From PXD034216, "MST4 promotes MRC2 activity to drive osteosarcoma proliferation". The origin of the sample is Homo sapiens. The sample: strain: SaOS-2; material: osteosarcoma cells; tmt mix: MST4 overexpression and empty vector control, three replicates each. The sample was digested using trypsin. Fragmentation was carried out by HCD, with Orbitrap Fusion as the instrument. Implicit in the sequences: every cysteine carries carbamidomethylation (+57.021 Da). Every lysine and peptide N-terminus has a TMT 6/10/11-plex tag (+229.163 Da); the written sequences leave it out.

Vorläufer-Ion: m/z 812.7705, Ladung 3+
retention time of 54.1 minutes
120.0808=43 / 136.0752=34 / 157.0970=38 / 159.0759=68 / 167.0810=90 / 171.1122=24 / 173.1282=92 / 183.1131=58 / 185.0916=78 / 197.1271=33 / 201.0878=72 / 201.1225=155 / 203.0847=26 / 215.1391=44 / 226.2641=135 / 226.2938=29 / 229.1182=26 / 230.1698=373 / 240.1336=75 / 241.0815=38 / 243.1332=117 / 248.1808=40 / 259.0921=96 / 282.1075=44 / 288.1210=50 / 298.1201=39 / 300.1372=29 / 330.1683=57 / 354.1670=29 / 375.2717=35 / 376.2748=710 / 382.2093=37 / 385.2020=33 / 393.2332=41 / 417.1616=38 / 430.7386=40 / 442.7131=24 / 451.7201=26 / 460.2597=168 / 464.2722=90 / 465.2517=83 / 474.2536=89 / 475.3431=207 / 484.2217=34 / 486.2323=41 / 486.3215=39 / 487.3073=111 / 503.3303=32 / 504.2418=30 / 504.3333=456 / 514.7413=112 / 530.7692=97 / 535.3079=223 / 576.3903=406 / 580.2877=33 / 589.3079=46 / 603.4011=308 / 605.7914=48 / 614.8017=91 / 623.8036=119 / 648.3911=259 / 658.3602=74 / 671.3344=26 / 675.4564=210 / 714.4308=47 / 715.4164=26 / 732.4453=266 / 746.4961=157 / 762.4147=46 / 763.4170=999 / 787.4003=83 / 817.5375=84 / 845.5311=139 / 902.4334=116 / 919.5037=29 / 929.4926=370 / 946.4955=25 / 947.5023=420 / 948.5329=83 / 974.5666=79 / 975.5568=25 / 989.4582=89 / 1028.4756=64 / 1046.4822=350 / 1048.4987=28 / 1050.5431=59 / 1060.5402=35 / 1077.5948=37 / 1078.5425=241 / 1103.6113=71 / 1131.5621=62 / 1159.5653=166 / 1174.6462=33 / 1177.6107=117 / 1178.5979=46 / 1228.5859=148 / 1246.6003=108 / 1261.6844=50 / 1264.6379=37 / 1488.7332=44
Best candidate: TEPTEDSGISLEMAAVTVK
Posterior probability: 99%
Modifications: only the fixed ones | Molecular formula: C99[13C]8H180N22[15N]2O37S | Calculated monoisotopic mass: 2435.2871 Da | Share of listed intensity explained: 32% | Cleavages seen: 15 of 18 | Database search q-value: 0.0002 | Source protein: General transcription factor II-I (GTF2I, P78347) | Residues: 222-240 | Taxon: Homo sapiens | Order not fixed by the main ion series: T1-E2, P3-T4, L11-E12
Explained peaks:
m/z 230.1698: whole tag
m/z 330.1683: internal SLE
m/z 376.2748: y1
m/z 460.2597: b2
m/z 475.3431: y2
m/z 576.3903: y3
m/z 658.3602: b4
m/z 675.4564: y4
m/z 715.4164: y12-18(2+)
m/z 746.4961: y5
m/z 787.4003: b5
m/z 817.5375: y6
m/z 902.4334: b6
m/z 989.4582: b7
m/z 1028.4756: b8-18
m/z 1046.4822: b8
m/z 1159.5653: b9
m/z 1228.5859: b10-18
m/z 1246.6003: b10
m/z 1488.7332: b12